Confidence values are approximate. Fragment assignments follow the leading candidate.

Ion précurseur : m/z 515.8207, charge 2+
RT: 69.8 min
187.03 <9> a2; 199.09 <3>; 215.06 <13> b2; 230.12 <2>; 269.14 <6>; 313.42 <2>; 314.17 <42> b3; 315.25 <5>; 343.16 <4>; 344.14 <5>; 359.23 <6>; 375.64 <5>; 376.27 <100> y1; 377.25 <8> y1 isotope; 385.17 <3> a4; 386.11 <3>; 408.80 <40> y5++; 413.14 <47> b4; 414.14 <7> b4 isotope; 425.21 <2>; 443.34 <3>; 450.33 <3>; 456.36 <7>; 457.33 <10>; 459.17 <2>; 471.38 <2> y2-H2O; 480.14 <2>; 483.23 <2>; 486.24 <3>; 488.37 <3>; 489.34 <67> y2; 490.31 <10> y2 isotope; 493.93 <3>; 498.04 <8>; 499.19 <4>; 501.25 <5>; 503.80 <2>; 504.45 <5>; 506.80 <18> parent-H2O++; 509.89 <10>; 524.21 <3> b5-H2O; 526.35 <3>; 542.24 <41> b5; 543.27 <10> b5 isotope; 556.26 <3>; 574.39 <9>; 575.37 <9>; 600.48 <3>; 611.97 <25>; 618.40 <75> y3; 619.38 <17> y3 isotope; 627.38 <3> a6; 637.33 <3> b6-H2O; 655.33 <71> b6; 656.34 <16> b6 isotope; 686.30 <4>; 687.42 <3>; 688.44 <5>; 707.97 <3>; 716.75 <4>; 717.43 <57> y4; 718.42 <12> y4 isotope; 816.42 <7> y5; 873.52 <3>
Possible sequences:
1) DVVVELK(tmt) - 98%
Mods: a TMT 6/10/11-plex tag on K7; Formula: C44[13C]4H84N9[15N]O14; Calculated monoisotopic mass: 1029.6273 Da; Matched intensity: 78%; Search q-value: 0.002; Species: Homo sapiens; Measured neutral mass: 1029.627 Da; Stretches of unproven order: D1-V2

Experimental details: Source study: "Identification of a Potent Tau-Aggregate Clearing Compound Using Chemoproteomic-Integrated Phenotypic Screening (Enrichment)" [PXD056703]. Sample: Homo sapiens. Proteolytic enzyme: trypsin. Measured on Orbitrap Fusion Lumos (CID). Fragment m/z values are accurate only to about 0.5.